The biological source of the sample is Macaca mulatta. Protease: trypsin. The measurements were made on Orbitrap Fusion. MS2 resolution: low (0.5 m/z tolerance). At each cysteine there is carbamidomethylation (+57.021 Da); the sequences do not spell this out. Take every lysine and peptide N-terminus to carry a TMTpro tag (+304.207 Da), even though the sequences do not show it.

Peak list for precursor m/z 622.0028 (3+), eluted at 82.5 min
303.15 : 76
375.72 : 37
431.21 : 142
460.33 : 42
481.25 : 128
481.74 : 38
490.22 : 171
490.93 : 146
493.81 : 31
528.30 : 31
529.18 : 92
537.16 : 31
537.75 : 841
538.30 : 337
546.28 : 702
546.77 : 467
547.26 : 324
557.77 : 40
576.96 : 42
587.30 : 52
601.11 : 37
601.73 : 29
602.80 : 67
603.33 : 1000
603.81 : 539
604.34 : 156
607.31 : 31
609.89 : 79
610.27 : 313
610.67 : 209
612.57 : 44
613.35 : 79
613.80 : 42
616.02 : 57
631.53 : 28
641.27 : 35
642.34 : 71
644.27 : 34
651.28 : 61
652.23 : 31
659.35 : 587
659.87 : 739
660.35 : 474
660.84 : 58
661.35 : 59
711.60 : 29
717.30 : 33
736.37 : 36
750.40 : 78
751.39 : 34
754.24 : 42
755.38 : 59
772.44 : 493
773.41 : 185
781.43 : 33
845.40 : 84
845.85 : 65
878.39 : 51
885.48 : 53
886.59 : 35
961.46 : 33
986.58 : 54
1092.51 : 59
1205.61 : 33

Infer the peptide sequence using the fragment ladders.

Precursor (3+) at m/z 622.0028: neutral mass 1862.987 Da.

y ladder, starting at 19.018 for water plus a proton, read from the C-terminus:
y2 303.15: +284.13 = a mass that would fit F + H, or H + M(+15.99), or Q + R
y3 431.21: +128.06 = Q
y4 546.28: +115.07 = D
y5 659.35: +113.07 = L/I
y6 772.44: +113.09 = L/I
y7 885.48: +113.04 = L/I
y8 986.58: +101.10 = T
The whole peptide (MH+) lies 877.41 above the last y ion, matching a gap of unknown composition

b series, read from the N-terminus, starting from a proton (1.007):
b? 651.28: +650.27 = a mass that would fit C(+57.02) + W, after taking off the terminal +304.21
b? 750.40: +99.12 = V
b? 878.39: +127.99 = Q
b? 1092.51: +214.12 = a mass that would fit D + V, or L/I + T
b? 1205.61: +113.10 = L/I

Combined: [gap 650.27]VQTLLLDQ[gap 284.13]. These steps give only the mass of each gap. I and L are not distinguished.

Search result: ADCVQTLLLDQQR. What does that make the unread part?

(+304.21)-ADC(+57.02) weighs 650.302, for the gap of 650.27.
QR weighs 284.160, for the gap of 284.13.
The peptide's calculated mass is 1862.984 Da.

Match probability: 0.99
Marked peaks: 303.15 (y2 +QR), 431.21 (y3 +Q), 546.28 (y4 +D), 659.35 (y5 +L), 772.44 (y6 +L), 885.48 (y7 +L), 986.58 (y8 +T), 493.81 (y8++), 557.77 (y9++ +Q), 607.31 (y10++ +V), 651.28 (b3 +ADC), 750.40 (b4 +V), 878.39 (b5 +Q), 490.22 (b6++ +T), 1092.51 (b7 +L), 546.77 (b7++), 1205.61 (b8 +L), 603.33 (b8++), 659.87 (b9++ +L), 781.43 (b11++ +DQ), 845.40 (b12++ +Q), 528.30 (y4-H2O), 529.18 (y4-NH3), 642.34 (y5-NH3), 755.38 (y6-NH3), 961.46 (b6-H2O), 481.25 (b6-H2O++), 537.75 (b7-H2O++), 652.23 (b3 isotope), 751.39 (b4 isotope), 773.41 (y6 isotope), 886.59 (y7 isotope)